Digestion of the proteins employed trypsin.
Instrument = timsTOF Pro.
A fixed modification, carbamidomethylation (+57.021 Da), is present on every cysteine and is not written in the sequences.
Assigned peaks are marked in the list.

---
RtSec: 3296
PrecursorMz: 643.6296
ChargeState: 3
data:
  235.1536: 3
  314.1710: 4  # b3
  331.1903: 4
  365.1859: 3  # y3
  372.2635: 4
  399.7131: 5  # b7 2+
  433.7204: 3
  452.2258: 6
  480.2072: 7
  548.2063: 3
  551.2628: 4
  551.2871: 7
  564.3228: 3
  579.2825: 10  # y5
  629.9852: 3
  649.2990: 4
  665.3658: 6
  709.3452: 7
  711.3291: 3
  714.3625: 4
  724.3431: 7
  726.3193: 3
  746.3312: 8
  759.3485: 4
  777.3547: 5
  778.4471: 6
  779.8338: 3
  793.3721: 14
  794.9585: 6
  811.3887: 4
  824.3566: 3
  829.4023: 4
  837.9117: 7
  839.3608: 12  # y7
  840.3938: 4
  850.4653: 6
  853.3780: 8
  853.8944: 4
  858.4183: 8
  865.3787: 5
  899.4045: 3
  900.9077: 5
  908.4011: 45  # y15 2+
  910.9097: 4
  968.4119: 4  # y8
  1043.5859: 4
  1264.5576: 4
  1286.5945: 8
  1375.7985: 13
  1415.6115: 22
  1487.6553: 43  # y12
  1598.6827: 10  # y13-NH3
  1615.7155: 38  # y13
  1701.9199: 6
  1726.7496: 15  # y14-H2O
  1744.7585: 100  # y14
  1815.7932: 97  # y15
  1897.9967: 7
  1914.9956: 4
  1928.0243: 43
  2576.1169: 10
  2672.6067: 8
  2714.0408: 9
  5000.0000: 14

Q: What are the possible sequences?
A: LAEQAERYEEMVDSMK (very strong, 99%)

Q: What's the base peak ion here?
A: The ion observed at m/z 1744.7585 is y14. It represents the last 14 residues (EQAERYEEMVDSMK), charge 1+.

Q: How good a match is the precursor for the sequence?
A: The theoretical m/z is 643.6291, which gives an error of +0.7 ppm.

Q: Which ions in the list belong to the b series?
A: b3 and b7.